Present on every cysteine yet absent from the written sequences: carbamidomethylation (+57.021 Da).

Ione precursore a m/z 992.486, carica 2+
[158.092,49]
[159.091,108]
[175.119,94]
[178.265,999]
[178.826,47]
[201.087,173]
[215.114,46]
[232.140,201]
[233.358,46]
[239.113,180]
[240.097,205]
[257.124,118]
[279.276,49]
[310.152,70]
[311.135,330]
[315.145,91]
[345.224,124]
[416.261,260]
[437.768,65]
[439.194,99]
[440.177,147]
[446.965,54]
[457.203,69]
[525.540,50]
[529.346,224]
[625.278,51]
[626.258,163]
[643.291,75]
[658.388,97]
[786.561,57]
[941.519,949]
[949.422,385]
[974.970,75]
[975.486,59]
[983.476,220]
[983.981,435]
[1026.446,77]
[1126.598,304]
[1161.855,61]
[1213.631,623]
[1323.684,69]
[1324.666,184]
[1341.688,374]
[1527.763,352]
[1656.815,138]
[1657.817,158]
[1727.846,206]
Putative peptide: QQAEWQSGQPWELALGR
Match confidence: 0.99
Molecular formula: C88H130N26O27; Calculated mass: 1982.9599 Da; Explained intensity: 77%; Cleavages seen: 13 of 16; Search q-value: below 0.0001; Measured neutral mass: 1982.957 Da; Order not fixed by the main ion series: G8-Q9, P10-W11
Peak annotations: {"y8": 941.519, "y11": 1213.631, "p-NH3^2": 983.981, "y12": 1341.688, "y13": 1527.763, "b3-NH3": 311.135, "y10": 1126.598, "y4": 416.261, "y5": 529.346, "p-H2O^2": 983.476, "y15": 1727.846, "b2-NH3": 240.097, "y2": 232.140, "y12-NH3": 1324.666, "b2-H2O": 239.113, "AE internal": 201.087, "b5-NH3": 626.258, "y14+i": 1657.817, "b4-NH3": 440.177, "y14": 1656.815, "y3": 345.224, "b2": 257.124, "immonium W": 159.091, "b4-H2O": 439.194, "y6": 658.388, "y1": 175.119, "WQ internal": 315.145, "b3-H2O": 310.152, "y12-H2O": 1323.684, "b4": 457.203, "b5-H2O": 625.278, "y1-NH3": 158.092, "y2-NH3": 215.114}

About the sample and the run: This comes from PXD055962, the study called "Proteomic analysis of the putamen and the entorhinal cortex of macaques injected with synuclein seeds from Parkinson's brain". Sample details: organism: Papio (baboon). Digest: trypsin. The mass spectrometer used was Orbitrap Fusion Lumos, with HCD as the fragmentation method.